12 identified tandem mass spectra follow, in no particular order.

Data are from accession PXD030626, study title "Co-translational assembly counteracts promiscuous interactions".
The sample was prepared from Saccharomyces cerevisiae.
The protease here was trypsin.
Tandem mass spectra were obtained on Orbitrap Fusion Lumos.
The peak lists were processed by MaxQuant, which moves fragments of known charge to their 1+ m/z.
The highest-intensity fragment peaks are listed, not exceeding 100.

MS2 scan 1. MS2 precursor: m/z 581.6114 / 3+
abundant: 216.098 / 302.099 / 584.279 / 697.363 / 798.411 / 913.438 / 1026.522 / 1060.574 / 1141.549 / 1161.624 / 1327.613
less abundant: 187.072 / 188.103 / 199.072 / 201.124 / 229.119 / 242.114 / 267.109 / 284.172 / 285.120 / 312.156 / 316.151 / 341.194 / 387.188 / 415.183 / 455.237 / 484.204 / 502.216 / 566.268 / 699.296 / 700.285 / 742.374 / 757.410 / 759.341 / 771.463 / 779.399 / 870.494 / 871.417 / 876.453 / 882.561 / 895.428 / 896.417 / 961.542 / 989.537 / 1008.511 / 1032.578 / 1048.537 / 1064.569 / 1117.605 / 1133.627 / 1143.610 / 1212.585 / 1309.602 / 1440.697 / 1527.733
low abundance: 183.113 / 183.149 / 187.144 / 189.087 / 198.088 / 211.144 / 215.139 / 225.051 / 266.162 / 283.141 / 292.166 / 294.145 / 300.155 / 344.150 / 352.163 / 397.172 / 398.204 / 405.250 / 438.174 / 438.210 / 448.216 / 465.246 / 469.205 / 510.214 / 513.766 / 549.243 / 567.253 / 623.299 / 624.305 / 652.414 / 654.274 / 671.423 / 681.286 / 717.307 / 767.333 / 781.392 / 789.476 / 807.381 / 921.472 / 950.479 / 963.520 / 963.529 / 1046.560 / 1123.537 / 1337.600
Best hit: NTSIDADIDTIENGHK
Conf.: confident, 99%
Fragment annotation: y2 284.172; y3 341.194; y4 455.237; y5 584.279; y6 697.363; y7 798.411; y8 913.438; y9 1026.522; y9 2+ 513.766; y10 1141.549; y11 1212.585; y12 1327.613; y13 1440.697; y14 1527.733; b2 216.098; b7 717.307; y2-H2O 266.162; y4-NH3 438.210; y5-H2O 566.268; y5-NH3 567.253; y7-NH3 781.392; y8-H2O 895.428; y8-NH3 896.417; y8-H2O 2+ 448.216; y9-H2O 1008.511; y10-H2O 1123.537; y12-H2O 1309.602; b2-H2O 198.088; b2-NH3 199.072; b3-H2O 285.120; b4-H2O 398.204; b7-H2O 699.296; b7-NH3 700.285; a2 188.103; SI-H2O internal 183.113; DA internal 187.072; TI-CO internal 187.144; TS internal 189.087; SI internal 201.124; TI internal 215.139; ID internal 229.119; IDA internal 300.155; DAD internal 302.099; SID internal 316.151; SIDA internal 387.188; IDAD internal 415.183; ENGH internal 438.174

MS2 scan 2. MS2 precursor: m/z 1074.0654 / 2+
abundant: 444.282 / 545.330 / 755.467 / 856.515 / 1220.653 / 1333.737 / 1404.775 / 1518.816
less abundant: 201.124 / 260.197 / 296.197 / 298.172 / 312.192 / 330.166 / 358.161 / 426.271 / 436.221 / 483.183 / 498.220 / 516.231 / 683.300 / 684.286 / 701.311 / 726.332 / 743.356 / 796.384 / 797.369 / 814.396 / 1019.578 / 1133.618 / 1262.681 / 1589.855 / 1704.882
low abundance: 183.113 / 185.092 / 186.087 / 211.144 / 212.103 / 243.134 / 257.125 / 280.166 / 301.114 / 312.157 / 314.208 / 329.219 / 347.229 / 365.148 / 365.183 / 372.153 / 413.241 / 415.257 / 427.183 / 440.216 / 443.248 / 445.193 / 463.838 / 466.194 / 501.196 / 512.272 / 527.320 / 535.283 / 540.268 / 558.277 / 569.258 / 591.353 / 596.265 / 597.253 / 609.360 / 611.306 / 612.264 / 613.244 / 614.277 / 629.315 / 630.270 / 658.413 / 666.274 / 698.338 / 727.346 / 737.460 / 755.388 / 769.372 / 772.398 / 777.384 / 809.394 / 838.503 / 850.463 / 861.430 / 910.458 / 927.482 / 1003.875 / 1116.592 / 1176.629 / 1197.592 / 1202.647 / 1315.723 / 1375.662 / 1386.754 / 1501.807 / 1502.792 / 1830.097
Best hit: ISLEDANALSNYTPITPSIK
Conf.: confident, 99%
Fragment annotation: y2 260.197; y3 347.229; y4 444.282; y5 545.330; y6 658.413; y7 755.467; y8 856.515; y9 1019.578; y10 1133.618; y11 1220.653; y12 1333.737; y13 1404.775; y14 1518.816; y15 1589.855; y16 1704.882; b2 201.124; b3 314.208; b4 443.248; b5 558.277; b6 629.315; b7 743.356; b8 814.396; b9 927.482; y3-H2O 329.219; y4-H2O 426.271; y5-H2O 527.320; y7-H2O 737.460; y8-H2O 838.503; y10-NH3 1116.592; y11-H2O 1202.647; y12-H2O 1315.723; y13-H2O 1386.754; b2-H2O 183.113; b3-H2O 296.197; b5-H2O 540.268; b6-H2O 611.306; b7-NH3 726.332; b8-H2O 796.384; b8-NH3 797.369; b9-NH3 910.458; a4 415.257; PS internal 185.092; AN internal 186.087; PI internal 211.144; LE internal 243.134; ANA internal 257.125; DAN internal 301.114; SLE-H2O internal 312.157; TPI internal 312.192; SLE internal 330.166; LED internal 358.161; SNY internal 365.148; DANA internal 372.153; TPIT internal 413.241; SLED internal 445.193; SNYT internal 466.194; PITPSI internal 609.360

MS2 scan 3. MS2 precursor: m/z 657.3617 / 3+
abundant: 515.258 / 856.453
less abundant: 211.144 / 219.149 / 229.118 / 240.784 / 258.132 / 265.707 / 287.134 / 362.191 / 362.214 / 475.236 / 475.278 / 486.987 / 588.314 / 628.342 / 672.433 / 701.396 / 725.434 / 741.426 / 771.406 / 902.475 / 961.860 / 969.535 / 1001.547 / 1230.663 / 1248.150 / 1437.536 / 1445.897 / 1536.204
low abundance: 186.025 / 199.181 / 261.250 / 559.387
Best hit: FVNNIISNVLDLIPNER
Conf.: confident, 99%
Fragment annotation: y4 515.258; y4 2+ 258.132; y5 628.342; y6 741.426; y7 856.453; y8 969.535; b5 588.314; b6 701.396; b8 902.475; b9 1001.547; y2-NH3 287.134; y6-H2O 2+ 362.214; b7-NH3 771.406; a2 219.149; IP internal 211.144; LD internal 229.118

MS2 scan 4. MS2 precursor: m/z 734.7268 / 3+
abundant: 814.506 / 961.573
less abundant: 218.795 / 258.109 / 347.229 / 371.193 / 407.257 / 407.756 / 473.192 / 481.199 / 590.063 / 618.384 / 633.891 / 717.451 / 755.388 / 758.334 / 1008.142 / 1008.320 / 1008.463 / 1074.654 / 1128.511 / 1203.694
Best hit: QASNLEDLQELFPVLASSLK
Conf.: fairly confident, 90%
Fragment annotation: y3 347.229; y6 618.384; y7 717.451; y8 814.506; y8 2+ 407.756; y9 961.573; y10 1074.654; y11 1203.694; b7 758.334; b10 1128.511; QE internal 258.109; LQE internal 371.193

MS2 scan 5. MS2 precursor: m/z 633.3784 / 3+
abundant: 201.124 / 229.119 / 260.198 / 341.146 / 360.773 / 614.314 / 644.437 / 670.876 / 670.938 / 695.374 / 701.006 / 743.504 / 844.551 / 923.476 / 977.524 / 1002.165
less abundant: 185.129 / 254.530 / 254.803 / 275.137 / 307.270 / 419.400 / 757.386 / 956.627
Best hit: ALTEQAVIDLTVATLVLK
Conf.: fairly confident, 90%
Fragment annotation: y2 260.198; y6 644.437; y7 743.504; y8 844.551; b2 185.129; b6 614.314; b7-H2O 695.374; TV internal 201.124; ID internal 229.119

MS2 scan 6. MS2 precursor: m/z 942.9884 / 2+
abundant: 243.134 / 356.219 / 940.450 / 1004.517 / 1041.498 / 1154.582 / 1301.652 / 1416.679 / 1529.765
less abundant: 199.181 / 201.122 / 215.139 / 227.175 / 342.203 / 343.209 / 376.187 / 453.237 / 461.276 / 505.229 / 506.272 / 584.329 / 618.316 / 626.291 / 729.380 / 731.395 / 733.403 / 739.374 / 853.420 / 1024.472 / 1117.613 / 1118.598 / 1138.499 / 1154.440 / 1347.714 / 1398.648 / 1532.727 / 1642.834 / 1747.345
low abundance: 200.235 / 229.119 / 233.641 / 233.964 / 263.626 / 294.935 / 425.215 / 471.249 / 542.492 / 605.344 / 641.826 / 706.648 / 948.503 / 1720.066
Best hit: LELLDFLTSNLSNYSR
Conf.: confident, 99%
Fragment annotation: y3 425.215; y5 626.291; y6 739.374; y7 853.420; y8 940.450; y9 1041.498; y10 1154.582; y11 1301.652; y12 1416.679; y13 1529.765; y14 1642.834; b2 243.134; b3 356.219; b5 584.329; b6 731.395; y9-NH3 1024.472; a2 215.139; LL-CO internal 199.181; LS internal 201.122; LL internal 227.175; LD internal 229.119; LLD internal 342.203; LDF internal 376.187; ELLD internal 471.249

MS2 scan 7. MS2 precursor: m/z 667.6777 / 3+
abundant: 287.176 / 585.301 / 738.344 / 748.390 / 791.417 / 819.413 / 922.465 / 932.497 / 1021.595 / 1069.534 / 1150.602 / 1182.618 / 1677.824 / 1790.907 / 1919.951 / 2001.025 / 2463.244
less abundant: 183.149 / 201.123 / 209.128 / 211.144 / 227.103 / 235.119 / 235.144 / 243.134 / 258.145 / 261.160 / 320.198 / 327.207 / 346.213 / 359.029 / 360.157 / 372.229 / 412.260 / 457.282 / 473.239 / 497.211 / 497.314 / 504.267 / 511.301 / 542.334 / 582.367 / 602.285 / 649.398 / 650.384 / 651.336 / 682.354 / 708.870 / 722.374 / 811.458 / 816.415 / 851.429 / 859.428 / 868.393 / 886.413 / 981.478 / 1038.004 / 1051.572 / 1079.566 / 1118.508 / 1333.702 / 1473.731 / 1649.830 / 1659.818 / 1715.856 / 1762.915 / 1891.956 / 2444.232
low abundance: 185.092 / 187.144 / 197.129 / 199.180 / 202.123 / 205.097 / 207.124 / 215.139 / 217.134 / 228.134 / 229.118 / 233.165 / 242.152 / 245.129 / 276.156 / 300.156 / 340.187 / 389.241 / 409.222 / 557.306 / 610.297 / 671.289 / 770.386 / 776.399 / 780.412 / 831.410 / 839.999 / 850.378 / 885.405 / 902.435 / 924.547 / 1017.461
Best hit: RGELEPHLFAIAEEAYR
Conf.: confident, 99%
Fragment annotation: y3 409.222; y6 738.344; y7 851.429; y8 922.465; y9 1069.534; y10 1182.618; y12 2+ 708.870; b5 585.301; b6 682.354; b7 819.413; b8 932.497; b9 1079.566; b10 1150.602; y11-H2O 2+ 651.336; a5 557.306; a7 791.417; a9 1051.572; parent 2001.025; GEL internal 300.156; LEP internal 340.187

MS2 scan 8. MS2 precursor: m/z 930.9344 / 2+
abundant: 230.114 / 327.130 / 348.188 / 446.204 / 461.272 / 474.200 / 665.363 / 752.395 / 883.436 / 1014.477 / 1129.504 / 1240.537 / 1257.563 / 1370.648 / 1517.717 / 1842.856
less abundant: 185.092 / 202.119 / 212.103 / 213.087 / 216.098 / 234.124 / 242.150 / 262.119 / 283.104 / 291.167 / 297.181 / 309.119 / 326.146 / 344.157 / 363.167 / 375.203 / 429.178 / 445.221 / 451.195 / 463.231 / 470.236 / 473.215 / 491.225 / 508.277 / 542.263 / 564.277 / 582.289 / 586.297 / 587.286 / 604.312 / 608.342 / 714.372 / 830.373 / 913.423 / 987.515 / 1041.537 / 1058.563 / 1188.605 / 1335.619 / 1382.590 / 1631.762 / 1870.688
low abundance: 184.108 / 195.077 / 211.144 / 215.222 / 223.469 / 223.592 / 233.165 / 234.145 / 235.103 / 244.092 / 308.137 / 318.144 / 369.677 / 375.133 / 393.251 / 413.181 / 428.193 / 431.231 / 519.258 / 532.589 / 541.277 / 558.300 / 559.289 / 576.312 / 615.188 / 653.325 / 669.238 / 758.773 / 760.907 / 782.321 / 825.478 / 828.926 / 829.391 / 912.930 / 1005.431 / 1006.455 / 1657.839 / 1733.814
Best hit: QTNFLQDMMSGFLGGSK
Conf.: confident, 99%
Fragment annotation: y2 234.145; y3 291.167; y4 348.188; y5 461.272; y6 608.342; y7 665.363; y8 752.395; y9 883.436; y10 1014.477; y11 1129.504; y12 1257.563; y13 1370.648; y14 1517.717; y15 1631.762; b2 230.114; b3 344.157; b4 491.225; b5 604.312; y12-NH3 1240.537; b2-H2O 212.103; b2-NH3 213.087; b3-H2O 326.146; b3-NH3 327.130; b4-H2O 473.215; b4-NH3 474.200; b5-H2O 586.297; b5-NH3 587.286; b7-H2O 829.391; b7-NH3 830.373; b12-H2O 1382.590; a2 202.119; a4 463.231; a5 576.312; TN internal 216.098; NF-CO internal 234.124; LQ internal 242.150; QD internal 244.092; NF internal 262.119; TNF internal 363.167; QDM internal 375.133; NFL internal 375.203

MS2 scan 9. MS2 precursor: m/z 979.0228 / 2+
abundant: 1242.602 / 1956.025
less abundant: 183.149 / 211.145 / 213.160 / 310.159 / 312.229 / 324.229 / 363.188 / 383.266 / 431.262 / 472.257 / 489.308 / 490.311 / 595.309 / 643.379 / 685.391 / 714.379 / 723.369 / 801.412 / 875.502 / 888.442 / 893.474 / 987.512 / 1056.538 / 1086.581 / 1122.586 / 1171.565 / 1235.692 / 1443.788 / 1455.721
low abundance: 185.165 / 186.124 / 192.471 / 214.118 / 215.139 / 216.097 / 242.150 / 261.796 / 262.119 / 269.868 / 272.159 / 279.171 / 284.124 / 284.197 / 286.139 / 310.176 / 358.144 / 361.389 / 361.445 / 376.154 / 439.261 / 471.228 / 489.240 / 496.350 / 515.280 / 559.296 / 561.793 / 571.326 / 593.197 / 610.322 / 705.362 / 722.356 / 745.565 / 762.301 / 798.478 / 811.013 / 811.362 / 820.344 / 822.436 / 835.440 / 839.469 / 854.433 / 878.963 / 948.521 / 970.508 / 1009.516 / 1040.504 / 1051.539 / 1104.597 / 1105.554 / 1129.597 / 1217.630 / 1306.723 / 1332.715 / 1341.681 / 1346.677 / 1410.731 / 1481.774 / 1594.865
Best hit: TVNQAHAILSFIDAISEK
Conf.: fairly confident, 90%
Fragment annotation: y3 363.188; y9 1009.516; y10 1122.586; y11 1235.692; y12 1306.723; y13 1443.788; y16 2+ 878.963; b7 722.356; b8 835.440; b9 948.521; b13 1410.731; b14 1481.774; b15 1594.865; y10-H2O 1104.597; parent-NH3 2+ 970.508

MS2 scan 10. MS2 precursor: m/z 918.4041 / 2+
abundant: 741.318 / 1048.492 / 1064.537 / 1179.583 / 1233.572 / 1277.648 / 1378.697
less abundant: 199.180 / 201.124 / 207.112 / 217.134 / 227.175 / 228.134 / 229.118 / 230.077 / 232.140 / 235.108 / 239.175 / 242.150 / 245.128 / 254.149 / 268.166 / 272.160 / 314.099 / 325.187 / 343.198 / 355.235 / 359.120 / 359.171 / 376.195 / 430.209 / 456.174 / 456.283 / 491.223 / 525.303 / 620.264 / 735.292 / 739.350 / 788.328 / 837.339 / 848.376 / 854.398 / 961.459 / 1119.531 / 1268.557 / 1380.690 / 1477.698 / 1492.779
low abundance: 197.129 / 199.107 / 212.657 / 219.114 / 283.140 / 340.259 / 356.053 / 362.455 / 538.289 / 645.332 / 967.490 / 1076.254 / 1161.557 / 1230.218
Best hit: [Acetyl]-SDNPFNASLLDEDSNR
Conf.: confident, 99%
Fragment annotation: y3 376.195; y4 491.223; y5 620.264; y6 735.292; y7 848.376; y8 961.459; y9 1048.492; y10 1119.531; y11 1233.572; y13 1477.698; y13 2+ 739.350; b3 359.120; b4 456.174; b7 788.328; y3-NH3 359.171; ASL-H2O internal 254.149; ASL internal 272.160; PFNA internal 430.209

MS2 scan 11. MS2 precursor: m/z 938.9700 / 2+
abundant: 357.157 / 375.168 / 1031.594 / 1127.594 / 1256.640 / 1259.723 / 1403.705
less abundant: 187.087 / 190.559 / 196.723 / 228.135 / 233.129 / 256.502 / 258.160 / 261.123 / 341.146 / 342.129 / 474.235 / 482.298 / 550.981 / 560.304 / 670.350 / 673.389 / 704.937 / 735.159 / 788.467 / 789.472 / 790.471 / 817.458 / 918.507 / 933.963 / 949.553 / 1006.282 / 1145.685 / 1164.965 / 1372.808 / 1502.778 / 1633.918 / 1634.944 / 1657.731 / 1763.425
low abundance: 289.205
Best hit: STWVFEPEDILNALDK
Conf.: fairly confident, 90%
Fragment annotation: y5 560.304; y6 673.389; y10 1127.594; y11 1256.640; y12 1403.705; y13 1502.778; b3 375.168; b4 474.235; b3-H2O 357.157; LN internal 228.135; PED internal 342.129

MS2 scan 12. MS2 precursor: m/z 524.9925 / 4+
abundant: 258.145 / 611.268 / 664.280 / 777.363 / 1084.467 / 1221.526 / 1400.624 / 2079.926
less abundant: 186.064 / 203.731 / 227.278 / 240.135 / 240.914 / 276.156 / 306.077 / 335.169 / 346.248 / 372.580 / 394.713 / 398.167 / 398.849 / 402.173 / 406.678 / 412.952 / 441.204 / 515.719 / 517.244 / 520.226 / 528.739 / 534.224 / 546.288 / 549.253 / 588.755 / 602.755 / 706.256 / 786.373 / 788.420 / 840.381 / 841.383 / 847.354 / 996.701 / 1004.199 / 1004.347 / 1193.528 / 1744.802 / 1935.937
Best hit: KSDTAGHDSANHVIDASDEK
Conf.: fairly confident, 90%
Fragment annotation: y2 276.156; y5 549.253; y6 664.280; y7 777.363; y13 1400.624; b8 2+ 406.678; b11 1084.467; b12 1221.526; b12 2+ 611.268; y2-H2O 258.145; b8-NH3 2+ 398.167; b11-NH3 2+ 534.224; b12-NH3 2+ 602.755; a12 1193.528